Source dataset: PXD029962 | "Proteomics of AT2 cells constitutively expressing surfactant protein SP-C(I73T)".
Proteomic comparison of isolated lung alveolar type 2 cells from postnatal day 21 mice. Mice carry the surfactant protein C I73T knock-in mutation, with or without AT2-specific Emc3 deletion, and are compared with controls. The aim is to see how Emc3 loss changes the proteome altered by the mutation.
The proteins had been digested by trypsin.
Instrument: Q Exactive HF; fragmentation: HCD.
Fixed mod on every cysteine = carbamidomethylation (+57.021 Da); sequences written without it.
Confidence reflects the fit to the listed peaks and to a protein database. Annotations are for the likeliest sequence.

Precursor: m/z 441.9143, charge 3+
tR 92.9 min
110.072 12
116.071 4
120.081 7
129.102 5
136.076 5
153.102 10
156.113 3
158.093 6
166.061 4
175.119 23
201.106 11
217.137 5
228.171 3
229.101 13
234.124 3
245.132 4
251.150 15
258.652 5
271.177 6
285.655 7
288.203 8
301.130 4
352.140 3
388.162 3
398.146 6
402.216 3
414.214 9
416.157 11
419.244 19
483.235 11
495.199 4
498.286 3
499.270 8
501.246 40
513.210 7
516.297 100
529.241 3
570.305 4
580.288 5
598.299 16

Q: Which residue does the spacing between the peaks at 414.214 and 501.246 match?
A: The gap comes to 87.032. The residue that fits is serine (S), residue mass 87.032.

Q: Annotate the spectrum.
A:
110.07,imm H
136.08,imm Y
158.09,y1-NH3
175.12,y1
201.11,PM-CO internal
217.14,ML-CO internal
229.10,PM internal
245.13,ML internal
251.15,b2
258.65,y4++
271.18,y2-NH3
288.20,y2
301.13,HY internal
388.16,HYS internal
402.22,y3-NH3
414.21,b3
419.24,y3
483.24,b4-H2O
498.29,y4-H2O
499.27,y4-NH3
501.25,b4
516.30,y4
570.31,a5
580.29,b5-H2O
598.30,b5

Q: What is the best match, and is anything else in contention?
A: IHYSPPLPMLR (almost certain)